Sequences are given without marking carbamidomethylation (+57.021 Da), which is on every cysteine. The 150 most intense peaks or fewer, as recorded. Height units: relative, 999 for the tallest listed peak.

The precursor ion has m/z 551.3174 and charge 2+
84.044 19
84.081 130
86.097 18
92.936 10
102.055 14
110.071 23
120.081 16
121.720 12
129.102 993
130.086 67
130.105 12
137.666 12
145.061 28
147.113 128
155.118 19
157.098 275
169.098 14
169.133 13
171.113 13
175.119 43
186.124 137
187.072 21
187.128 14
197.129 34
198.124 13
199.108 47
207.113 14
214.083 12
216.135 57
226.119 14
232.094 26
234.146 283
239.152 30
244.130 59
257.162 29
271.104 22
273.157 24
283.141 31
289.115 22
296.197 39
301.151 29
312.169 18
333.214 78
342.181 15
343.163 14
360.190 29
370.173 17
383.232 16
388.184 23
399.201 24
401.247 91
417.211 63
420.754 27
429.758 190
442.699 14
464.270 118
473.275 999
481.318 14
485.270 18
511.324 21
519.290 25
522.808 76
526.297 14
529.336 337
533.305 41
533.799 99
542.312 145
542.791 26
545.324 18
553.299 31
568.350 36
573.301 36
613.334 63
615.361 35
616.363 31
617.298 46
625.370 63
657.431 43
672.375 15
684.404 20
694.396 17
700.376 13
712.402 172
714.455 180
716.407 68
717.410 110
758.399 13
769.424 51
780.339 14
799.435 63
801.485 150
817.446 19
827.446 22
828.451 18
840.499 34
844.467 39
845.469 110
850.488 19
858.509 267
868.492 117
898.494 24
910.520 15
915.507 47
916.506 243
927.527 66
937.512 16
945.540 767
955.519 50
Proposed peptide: GVSGSGKPVVSK (prob. 0.99)
Molecular formula: C47H84N14O16 | Calculated monoisotopic mass: 1100.6190 Da | Precursor error: +1.2 ppm | Explained intensity: 75% | Backbone bonds with an ion: 10 of 11 | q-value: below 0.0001 | From protein: Endonuclease IV APN (TGME49_288680, S8EZS4) | Position in protein: 251-262 | Protein's organism: Toxoplasma gondii | Residues whose order the peaks leave open: P8-V9
What each peak is:
imm K-NH3	84.081
a2+	129.102
y1-NH3+	130.086
a2+ iso1	130.105
internal-SG	145.061
y1+	147.113
b2+	157.098
internal-PV-CO	169.133
internal-GK	186.124
internal-GK iso1	187.128
internal-PV	197.129
internal-SGS-H2O	214.083
a3+	216.135
b3-H2O+	226.119
internal-SGS	232.094
y2+	234.146
b3+	244.130
a4+	273.157
b4-H2O+	283.141
internal-SGSG	289.115
internal-PVV	296.197
b4+	301.151
y3+	333.214
a5+	360.190
b5-H2O+	370.173
internal-PVVS	383.232
b5+	388.184
y8++	401.247
y9-H2O++	420.754
y9++	429.758
y10-H2O++	464.270
y10++	473.275
y5-H2O+	511.324
y11++	522.808
y5+	529.336
p-H2O++	542.312
b7+	573.301
y6+	657.431
y7+	714.455
b9+	769.424
y8+	801.485
y9-H2O+	840.499
b10-H2O+	850.488
y9+	858.509
b10+	868.492
y10-H2O+	927.527
b11-H2O+	937.512
y10+	945.540
b11+	955.519

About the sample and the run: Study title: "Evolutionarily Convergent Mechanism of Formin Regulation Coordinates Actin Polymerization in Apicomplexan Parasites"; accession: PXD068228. Material from Toxoplasma gondii ME49 was analysed. The digestion used trypsin. MS/MS acquired on Orbitrap Eclipse.